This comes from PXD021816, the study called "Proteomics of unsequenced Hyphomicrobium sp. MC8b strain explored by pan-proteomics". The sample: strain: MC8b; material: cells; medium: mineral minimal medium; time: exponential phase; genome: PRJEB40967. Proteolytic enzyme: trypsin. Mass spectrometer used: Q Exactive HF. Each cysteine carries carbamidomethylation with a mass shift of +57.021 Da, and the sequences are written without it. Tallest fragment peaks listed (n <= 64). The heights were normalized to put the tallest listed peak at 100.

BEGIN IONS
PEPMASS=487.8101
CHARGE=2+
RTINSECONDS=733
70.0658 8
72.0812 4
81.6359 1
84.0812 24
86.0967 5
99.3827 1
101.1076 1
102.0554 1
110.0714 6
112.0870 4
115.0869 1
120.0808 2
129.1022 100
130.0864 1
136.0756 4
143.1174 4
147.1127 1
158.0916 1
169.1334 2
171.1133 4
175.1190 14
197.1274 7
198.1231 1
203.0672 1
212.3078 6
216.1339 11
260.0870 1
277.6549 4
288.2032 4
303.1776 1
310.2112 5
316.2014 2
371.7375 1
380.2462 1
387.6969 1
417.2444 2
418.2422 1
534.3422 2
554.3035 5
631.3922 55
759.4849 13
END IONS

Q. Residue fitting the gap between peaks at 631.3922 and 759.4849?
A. Observed 128.0927, residue mass 128.0950, matched to lysine (K).

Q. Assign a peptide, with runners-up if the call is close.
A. {"SKKPVIFR": "very likely, 95%"}

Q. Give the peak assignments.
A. 70.0658 (imm P) | 72.0812 (imm V) | 84.0812 (imm K-NH3) | 86.0967 (imm L/I) | 101.1076 (imm K) | 112.0870 (imm R-NH3) | 120.0808 (imm F) | 158.0916 (y(1)-NH3) | 175.1190 (y(1)) | 198.1231 (b(2)-H2O) | 216.1339 (b(2)) | 310.2112 (internal PVI) | 316.2014 (y(5)²⁺) | 371.7375 (y(6)-NH3²⁺) | 380.2462 (y(6)²⁺) | 418.2422 (y(3)-NH3) | 534.3422 (y(4)) | 631.3922 (y(5)) | 759.4849 (y(6))

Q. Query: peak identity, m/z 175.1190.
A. The peak at m/z 175.1190 is y(1): the last residue (R), charge 1+.

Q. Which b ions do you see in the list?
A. b2.